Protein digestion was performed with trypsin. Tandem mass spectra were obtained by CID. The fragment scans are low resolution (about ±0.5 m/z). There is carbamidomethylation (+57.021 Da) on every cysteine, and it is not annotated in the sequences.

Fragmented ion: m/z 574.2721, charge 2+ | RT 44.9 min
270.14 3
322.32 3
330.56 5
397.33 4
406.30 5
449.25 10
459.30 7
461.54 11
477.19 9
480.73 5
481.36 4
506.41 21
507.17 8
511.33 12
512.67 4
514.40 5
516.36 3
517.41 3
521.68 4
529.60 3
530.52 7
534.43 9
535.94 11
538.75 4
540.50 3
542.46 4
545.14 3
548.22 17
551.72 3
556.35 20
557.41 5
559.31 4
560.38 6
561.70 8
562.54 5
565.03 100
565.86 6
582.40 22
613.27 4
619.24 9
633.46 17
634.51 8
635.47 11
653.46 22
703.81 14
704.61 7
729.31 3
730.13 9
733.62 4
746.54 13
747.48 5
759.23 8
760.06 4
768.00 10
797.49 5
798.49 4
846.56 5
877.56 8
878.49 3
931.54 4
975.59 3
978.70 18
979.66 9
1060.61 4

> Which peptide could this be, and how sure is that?
ESDYAANIEK[Label:13C(6)15N(2)] 0.99

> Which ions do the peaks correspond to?
397.33: y3+, 511.33: y4+, 582.40: y5+, 653.46: y6+, 931.54: y8+, 635.47: y6-H2O+, 477.19: b4-H2O+, 548.22: b5-H2O+, 619.24: b6-H2O+, 846.56: b8-H2O+, 975.59: b9-H2O+, 565.03: parent-H2O++

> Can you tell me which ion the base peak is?
m/z 565.03 is due to parent-H2O++, that is, the whole peptide after loss of water.

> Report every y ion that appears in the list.
y3, y4, y5, y6 and y8.

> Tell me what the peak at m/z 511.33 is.
The peak at m/z 511.33 is assigned to y4+, which represents the last 4 residues (NIEK), charge 1+.

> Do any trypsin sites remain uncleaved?
Zero missed sites.